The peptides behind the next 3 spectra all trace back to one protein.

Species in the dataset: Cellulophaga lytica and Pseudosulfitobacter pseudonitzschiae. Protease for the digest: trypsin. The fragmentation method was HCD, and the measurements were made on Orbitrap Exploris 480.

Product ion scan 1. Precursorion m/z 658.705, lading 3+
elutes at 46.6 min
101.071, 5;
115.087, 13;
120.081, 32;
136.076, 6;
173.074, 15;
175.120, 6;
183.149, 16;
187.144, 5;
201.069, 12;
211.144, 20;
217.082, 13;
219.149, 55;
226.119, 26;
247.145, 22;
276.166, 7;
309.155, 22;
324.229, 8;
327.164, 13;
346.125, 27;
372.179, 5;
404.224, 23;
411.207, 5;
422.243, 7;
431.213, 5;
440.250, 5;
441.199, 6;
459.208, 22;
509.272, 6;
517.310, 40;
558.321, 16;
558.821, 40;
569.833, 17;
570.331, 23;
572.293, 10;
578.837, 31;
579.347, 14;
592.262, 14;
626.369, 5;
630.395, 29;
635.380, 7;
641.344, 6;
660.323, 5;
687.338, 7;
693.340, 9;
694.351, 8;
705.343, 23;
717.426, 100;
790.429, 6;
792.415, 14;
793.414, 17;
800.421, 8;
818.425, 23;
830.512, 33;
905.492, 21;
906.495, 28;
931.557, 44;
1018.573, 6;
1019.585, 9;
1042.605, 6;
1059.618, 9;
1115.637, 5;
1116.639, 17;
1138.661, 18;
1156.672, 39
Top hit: FVSEEILPQTLSLLQTR - 0.99
Peak annotations: 175.120 is y1+; 276.166 is y2+; 404.224 is y3+; 517.310 is y4+; 630.395 is y5+; 717.426 is y6+; 830.512 is y7+; 931.557 is y8+; 1059.618 is y9+; 1156.672 is y10+; 578.837 is y10++; 635.380 is y11++; 247.145 is b2+; 592.262 is b5+; 705.343 is b6+; 818.425 is b7+; 1042.605 is y9-NH3+; 1138.661 is y10-H2O+; 569.833 is y10-H2O++; 570.331 is y10-NH3++; 626.369 is y11-H2O++; 905.492 is y16-NH3++; 687.338 is b6-H2O+; 800.421 is b7-H2O+; 219.149 is a2+; 790.429 is a7+; 183.149 is internal-LP-CO; 211.144 is internal-LP; 217.082 is internal-SE; 226.119 is internal-PQ; 309.155 is internal-PQT-H2O; 324.229 is internal-ILP; 327.164 is internal-PQT; 346.125 is internal-SEE; 372.179 is internal-EEI; 440.250 is internal-LPQT; 459.208 is internal-SEEI; 101.071 is Imm-Q; 120.081 is Imm-F

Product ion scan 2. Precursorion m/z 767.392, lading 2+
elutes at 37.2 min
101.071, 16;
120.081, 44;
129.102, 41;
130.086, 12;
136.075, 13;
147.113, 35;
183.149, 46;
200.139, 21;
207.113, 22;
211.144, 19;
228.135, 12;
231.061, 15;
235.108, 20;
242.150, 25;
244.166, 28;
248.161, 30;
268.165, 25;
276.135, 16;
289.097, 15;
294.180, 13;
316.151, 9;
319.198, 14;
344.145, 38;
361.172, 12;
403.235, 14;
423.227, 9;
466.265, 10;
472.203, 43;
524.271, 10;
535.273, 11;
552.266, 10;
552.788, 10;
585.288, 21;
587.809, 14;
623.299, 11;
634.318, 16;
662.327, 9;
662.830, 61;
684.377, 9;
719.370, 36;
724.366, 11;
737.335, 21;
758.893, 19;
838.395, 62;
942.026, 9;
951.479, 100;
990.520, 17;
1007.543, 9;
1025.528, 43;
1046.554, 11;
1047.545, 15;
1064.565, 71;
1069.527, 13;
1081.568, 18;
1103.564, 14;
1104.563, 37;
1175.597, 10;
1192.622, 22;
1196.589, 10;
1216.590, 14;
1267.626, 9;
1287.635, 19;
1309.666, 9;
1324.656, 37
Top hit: PLGYGGPHAAFFATK - 0.90
Peak annotations: 147.113 is y1+; 248.161 is y2+; 319.198 is y3+; 466.265 is y4+; 684.377 is y6+; 1046.554 is y10+; 1103.564 is y11+; 662.327 is y13++; 211.144 is b2+; 268.165 is b3+; 129.102 is y1-H2O+; 130.086 is y1-NH3+; 183.149 is a2+; 120.081 is Imm-F; 136.075 is Imm-Y

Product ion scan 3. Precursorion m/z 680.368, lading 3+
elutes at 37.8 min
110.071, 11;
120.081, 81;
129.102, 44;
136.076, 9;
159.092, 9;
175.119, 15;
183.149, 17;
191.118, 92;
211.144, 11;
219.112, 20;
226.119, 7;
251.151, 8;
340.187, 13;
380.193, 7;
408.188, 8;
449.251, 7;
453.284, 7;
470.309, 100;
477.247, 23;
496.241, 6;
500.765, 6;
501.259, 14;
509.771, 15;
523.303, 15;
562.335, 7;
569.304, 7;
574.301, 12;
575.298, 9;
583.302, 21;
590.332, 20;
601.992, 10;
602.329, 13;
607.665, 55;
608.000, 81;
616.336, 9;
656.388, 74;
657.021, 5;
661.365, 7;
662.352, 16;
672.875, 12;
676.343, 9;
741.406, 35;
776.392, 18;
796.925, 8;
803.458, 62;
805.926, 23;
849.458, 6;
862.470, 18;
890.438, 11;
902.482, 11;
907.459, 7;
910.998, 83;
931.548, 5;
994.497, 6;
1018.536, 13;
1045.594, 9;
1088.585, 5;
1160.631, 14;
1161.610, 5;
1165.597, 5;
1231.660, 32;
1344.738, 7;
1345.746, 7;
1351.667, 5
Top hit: AFPLEHIADNKFWPVVR - 0.99
Peak annotations: 175.119 is y1+; 470.309 is y4+; 656.388 is y5+; 803.458 is y6+; 931.548 is y7+; 1045.594 is y8+; 523.303 is y8++; 1160.631 is y9+; 1231.660 is y10+; 616.336 is y10++; 1344.738 is y11+; 672.875 is y11++; 741.406 is y12++; 805.926 is y13++; 862.470 is y14++; 910.998 is y15++; 607.665 is y15+++; 219.112 is b2+; 994.497 is b9+; 453.284 is y4-NH3+; 796.925 is y13-H2O++; 902.482 is y15-NH3++; 776.392 is b13-H2O++; 191.118 is a2+; 183.149 is internal-PL-CO; 211.144 is internal-PL; 251.151 is internal-HI; 340.187 is internal-PLE; 380.193 is internal-LEH; 477.247 is internal-PLEH; 590.332 is internal-PLEHI; 661.365 is internal-PLEHIA; 110.071 is Imm-H; 120.081 is Imm-F; 159.092 is Imm-W; 608.000 is y15+++ isotope; 1345.746 is y11+ isotope

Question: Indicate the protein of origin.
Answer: Glycine dehydrogenase (decarboxylating) (gcvP, F0RED0, Cellulophaga lytica).

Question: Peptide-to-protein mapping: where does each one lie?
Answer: FVSEEILPQTLSLLQTR (170-186), PLGYGGPHAAFFATK (272-286), AFPLEHIADNKFWPVVR (910-926).

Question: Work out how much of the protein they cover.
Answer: Coverage 5% (49/950 residues).